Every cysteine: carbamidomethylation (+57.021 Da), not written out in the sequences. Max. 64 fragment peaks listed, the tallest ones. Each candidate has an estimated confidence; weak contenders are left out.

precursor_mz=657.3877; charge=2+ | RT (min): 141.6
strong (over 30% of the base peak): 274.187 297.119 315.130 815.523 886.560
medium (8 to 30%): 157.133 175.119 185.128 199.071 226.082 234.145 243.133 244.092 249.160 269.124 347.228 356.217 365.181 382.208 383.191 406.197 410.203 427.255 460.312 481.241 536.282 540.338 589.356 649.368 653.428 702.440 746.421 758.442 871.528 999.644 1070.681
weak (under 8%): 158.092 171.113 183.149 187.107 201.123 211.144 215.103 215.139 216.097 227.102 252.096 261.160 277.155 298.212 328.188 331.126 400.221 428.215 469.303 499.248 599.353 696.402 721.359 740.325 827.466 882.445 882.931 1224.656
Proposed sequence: ENAIALLELLSK - firm
PTMs: none; Elemental formula: C59H104N14O19; Mass error: +0.5 ppm; Backbone bonds with an ion: 9 of 11; Species: Aquifex aeolicus; Order not fixed by the main ion series: E1-N2, S11-K12
Fragment assignments: 157.133: internal AI-CO, 185.128: internal AI, 201.123: internal LS, 215.139: internal LE-CO, 216.097: a(2), 226.082: b(2)-H2O, 234.145: y(2), 243.133: internal LE, 244.092: b(2), 297.119: b(3)-H2O, 298.212: internal IAL, 315.130: b(3), 347.228: y(3), 356.217: internal LLE, 400.221: a(4), 410.203: b(4)-H2O, 427.255: internal ALLE, 428.215: b(4), 460.312: y(4), 469.303: internal LLEL, 481.241: b(5)-H2O, 499.248: b(5), 589.356: y(5), 702.440: y(6), 815.523: y(7), 886.560: y(8), 999.644: y(9), 1070.681: y(10)

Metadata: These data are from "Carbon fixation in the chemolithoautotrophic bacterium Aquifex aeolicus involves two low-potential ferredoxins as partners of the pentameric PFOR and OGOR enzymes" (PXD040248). Organism(s): Aquifex aeolicus. Sample conditions: strain: VF5; material: cells; medium: SME mineral medium with thiosulfate under H2/CO2; time: late exponential phase; extract: total protein extract (5% SDS), S-Trap digestion. Proteolytic enzyme: trypsin. Spectra from Q Exactive, fragmentation method HCD.